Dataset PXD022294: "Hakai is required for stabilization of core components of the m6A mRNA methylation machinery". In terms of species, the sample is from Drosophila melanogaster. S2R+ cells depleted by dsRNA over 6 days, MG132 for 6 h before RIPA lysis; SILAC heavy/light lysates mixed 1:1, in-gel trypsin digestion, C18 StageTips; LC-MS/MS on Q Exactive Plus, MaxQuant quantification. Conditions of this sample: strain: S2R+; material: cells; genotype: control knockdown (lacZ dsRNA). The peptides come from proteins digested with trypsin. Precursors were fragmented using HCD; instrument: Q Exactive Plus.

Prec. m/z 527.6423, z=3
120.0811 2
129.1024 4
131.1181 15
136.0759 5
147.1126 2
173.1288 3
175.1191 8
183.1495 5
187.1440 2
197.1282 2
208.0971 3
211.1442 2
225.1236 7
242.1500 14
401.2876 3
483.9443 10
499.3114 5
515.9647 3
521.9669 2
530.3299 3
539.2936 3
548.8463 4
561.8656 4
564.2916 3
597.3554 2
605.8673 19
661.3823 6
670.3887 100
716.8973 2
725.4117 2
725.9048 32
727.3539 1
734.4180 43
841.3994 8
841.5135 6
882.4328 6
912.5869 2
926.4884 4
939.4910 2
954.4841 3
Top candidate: LQENVRPTLELLR
How sure: very high, 99%
Modified residues: none
Formula: C69H121N21O21
Precursor error: +0.3 ppm
Bond coverage: 9 of 12
Measured neutral mass: 1579.905 Da
Order not shown by the fragments: P7-L9
Peak labels:
- y11^2, 670.3887
- y12^2, 734.4180
- y12-17^2, 725.9048
- y10^2, 605.8673
- b2, 242.1500
- y1, 175.1191
- b2-17, 225.1236
- y11-18^2, 661.3823
- y7, 841.5135
- y8^2, 499.3114
- y9^2, 548.8463
- y4, 530.3299
- y3, 401.2876
- y10-17^2, 597.3554
- y12-18^2, 725.4117
- precursor-17^3, 521.9669